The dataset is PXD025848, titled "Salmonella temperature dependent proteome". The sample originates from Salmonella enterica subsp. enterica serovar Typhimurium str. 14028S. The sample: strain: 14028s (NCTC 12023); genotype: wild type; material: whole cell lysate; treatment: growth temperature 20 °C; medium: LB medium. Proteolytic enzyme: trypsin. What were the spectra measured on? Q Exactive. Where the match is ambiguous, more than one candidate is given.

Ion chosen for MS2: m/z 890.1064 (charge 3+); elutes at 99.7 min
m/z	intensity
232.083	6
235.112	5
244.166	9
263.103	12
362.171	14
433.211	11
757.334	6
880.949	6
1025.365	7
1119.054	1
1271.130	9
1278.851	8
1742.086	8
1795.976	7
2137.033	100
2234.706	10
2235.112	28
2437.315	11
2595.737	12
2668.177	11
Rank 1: FDVAVGANDAYGQYDENLVQRVPK
Posterior probability: 0.60
Next best: none close
Ions assigned: 244.166 -> y2, 263.103 -> b2, 362.171 -> b3, 433.211 -> b4, 2137.033 -> y19